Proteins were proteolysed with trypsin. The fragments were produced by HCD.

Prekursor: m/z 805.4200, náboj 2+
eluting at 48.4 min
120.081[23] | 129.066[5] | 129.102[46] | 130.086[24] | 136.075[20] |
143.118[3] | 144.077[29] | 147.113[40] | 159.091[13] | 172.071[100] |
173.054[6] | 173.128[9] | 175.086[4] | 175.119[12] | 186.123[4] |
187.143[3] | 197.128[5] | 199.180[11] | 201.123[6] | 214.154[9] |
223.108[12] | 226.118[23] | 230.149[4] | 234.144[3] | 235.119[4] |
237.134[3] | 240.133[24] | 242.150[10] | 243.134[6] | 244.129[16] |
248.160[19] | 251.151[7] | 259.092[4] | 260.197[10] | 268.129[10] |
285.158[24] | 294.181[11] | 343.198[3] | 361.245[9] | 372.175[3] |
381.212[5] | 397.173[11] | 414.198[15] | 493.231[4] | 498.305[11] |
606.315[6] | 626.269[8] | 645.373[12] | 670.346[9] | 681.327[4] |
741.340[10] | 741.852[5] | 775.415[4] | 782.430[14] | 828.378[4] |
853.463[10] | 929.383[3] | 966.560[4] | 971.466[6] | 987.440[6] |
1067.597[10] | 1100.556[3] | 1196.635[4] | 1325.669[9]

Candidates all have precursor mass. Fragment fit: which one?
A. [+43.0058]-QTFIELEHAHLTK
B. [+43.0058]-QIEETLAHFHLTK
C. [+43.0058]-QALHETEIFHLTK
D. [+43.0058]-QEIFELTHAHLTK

Chosen: B ([+43.0058]-QIEETLAHFHLTK).

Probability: 0.99
Explained peaks: 120.081 is imm. F; 129.102 is y1-H2O; 130.086 is y1-NH3; 144.077 is a1; 147.113 is y1; 172.071 is b1; 230.149 is y2-H2O; 243.134 is int IE; 248.160 is y2; 251.151 is int HL; 259.092 is int EE; 268.129 is b2-NH3; 285.158 is b2; 361.245 is y3; 372.175 is int IEE; 397.173 is b3-NH3; 414.198 is b3; 493.231 is int AHFH; 498.305 is y4; 626.269 is b5-H2O; 645.373 is y5; 782.430 is y6; 853.463 is y7; 966.560 is y8; 1067.597 is y9; 1196.635 is y10; 1325.669 is y11